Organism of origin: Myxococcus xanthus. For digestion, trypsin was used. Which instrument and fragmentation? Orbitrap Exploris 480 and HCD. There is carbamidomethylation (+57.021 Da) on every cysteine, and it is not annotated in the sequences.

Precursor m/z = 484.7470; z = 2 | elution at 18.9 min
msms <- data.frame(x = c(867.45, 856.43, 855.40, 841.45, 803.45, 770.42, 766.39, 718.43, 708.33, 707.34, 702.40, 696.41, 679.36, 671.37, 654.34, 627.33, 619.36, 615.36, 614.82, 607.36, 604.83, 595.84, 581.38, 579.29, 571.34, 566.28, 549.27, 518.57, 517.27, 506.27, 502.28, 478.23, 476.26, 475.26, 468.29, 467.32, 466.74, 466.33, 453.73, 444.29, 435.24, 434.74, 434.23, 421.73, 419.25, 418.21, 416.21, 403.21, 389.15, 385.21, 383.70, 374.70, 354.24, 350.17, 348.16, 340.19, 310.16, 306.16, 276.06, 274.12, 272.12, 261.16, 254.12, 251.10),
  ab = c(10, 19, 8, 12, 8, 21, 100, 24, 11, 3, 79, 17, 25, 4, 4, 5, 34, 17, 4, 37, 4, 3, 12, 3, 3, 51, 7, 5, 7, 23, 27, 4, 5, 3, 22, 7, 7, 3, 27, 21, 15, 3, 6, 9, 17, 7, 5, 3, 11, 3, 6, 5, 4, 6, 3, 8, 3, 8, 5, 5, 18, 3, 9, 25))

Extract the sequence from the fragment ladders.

The precursor is at m/z 484.7470, its charge is 2+, and its neutral mass is 967.479 Da.

In the y series, reading runs from the C-terminus and begins at water plus a proton (19.018):
y2 306.16: +287.14 = a gap, perhaps M + R, or T + W
y3 419.25: +113.09 = L/I
y4 566.28: +147.03 = M(+15.99)
y5 679.36: +113.08 = L/I
y6 766.39: +87.03 = S
y7 867.45: +101.06 = T
From the last y ion to the whole peptide (MH+): 101.04 = T

Partial sequence: TTSLM(+15.99)L<gap 287.14>. Read L as L or I.

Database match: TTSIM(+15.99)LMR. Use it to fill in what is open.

287.14 = MR (calculated 287.142)
The whole peptide comes to 967.483 Da, against 967.479 measured.

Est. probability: 0.95
Competing matches: TTSIMLM(+15.99)R (0.05)
Assignments for the first candidate:
* 272.12 = b(3)-H2O
* 306.16 = y(2)
* 340.19 = y(5)^2
* 374.70 = y(6)-H2O^2
* 383.70 = y(6)^2
* 385.21 = b(4)-H2O
* 419.25 = y(3)
* 434.23 = y(7)^2
* 502.28 = y(4)-CH4SO
* 566.28 = y(4)
* 615.36 = y(5)-CH4SO
* 679.36 = y(5)
* 702.40 = y(6)-CH4SO
* 766.39 = y(6)
* 803.45 = y(7)-CH4SO
* 867.45 = y(7)